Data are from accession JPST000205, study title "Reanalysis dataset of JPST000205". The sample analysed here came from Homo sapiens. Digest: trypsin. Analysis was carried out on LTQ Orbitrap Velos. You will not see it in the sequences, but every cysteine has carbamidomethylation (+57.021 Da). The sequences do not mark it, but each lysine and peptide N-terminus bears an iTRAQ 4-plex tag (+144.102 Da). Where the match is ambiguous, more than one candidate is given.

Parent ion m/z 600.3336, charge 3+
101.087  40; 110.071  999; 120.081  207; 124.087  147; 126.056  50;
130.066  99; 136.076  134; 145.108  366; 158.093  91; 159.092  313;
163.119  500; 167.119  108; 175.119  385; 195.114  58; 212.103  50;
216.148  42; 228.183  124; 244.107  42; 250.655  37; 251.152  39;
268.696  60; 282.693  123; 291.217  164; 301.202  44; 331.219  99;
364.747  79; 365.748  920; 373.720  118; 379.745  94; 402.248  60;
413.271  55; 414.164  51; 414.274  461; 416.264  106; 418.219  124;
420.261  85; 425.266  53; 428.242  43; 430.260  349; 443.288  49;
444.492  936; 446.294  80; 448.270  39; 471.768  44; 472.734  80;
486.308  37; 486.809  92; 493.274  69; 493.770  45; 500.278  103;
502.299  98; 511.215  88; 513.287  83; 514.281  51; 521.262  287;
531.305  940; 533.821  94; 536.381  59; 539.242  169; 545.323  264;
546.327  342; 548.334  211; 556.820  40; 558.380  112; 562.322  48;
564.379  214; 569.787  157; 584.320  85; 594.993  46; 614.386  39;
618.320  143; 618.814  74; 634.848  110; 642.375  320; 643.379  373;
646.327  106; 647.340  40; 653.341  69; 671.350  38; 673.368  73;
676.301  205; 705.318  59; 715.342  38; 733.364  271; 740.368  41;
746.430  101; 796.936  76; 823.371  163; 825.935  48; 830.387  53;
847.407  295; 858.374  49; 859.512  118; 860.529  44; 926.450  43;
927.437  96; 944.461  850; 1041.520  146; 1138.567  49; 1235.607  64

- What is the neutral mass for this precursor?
  Result 1797.979 Da; calc: (m/z − 1.00728) × 3.

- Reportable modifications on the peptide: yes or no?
  Negative.

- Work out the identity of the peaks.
  175.119: y1, 418.219: y3, 531.305: y4, 646.327: y5, 733.364: y6, 847.407: y7, 944.461: y8, 472.734: y8++, 1041.520: y9, 521.262: y9++, 1138.567: y10, 569.787: y10++, 618.320: y11++, 564.379: b2, 282.693: b2++, 331.219: b3++, 379.745: b4++, 533.821: b7++, 634.848: b9++, 158.093: y1-NH3, 514.281: y4-NH3, 830.387: y7-NH3, 926.450: y8-H2O, 927.437: y8-NH3, 536.381: a2, 414.164: internal PNSD, 511.215: internal PPNSD, 120.081: imm(F), 159.092: imm(W)

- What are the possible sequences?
  1. FKPPPPNSDIGWR (prob. 99%)

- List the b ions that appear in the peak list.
  b2, b3, b4, b7 and b9.